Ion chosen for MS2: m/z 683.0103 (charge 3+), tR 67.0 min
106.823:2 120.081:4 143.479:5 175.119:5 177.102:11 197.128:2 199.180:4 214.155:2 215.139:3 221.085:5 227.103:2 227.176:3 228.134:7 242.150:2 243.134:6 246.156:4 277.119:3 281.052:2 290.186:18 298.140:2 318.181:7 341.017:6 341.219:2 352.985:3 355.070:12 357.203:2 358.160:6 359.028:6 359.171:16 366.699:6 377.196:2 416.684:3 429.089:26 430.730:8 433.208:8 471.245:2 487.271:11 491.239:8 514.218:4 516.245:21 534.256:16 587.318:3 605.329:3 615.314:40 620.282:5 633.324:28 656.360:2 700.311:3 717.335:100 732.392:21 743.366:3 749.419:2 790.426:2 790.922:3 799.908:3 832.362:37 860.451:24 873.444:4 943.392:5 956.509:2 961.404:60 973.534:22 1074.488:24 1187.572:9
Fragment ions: {"y1 +R": 175.12, "y2 +A": 246.16, "y3 +M": 377.20, "y4 +N": 491.24, "y5 +E": 620.28, "y6 +P": 717.34, "y6²⁺": 359.17, "y7 +D": 832.36, "y7²⁺": 416.68, "y8 +E": 961.40, "y9 +L": 1074.49, "y10 +L": 1187.57, "b2 +[Carbamidomethyl]-FL": 318.18, "b3 +D": 433.21, "b4 +T": 534.26, "b5 +V": 633.32, "b6 +V": 732.39, "b7 +Q": 860.45, "b8 +L": 973.53, "y6-NH3": 700.31, "y8-H2O": 943.39, "b4-H2O": 516.25, "b5-H2O": 615.31, "b8-NH3": 956.51, "a1": 177.10, "a2": 290.19, "a5": 605.33, "LL-CO internal": 199.18, "QL-CO internal": 214.16, "LE-CO internal": 215.14, "PE internal": 227.10, "LL internal": 227.18, "VQ internal": 228.13, "QL internal": 242.15, "LE internal": 243.13, "VQL internal": 341.22, "LED internal": 358.16, "LLED internal": 471.25, "Imm-F": 120.08}
Proposed peptides:
1. [Carbamidomethyl]-FLDTVVQLLEDPENMAR: more likely than not, 70%
Neutral mass: 2046.009 Da

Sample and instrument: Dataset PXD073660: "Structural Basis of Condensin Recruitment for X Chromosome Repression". The sample comes from Caenorhabditis elegans. The digest was prepared with trypsin. MS instrument: Orbitrap Ascend.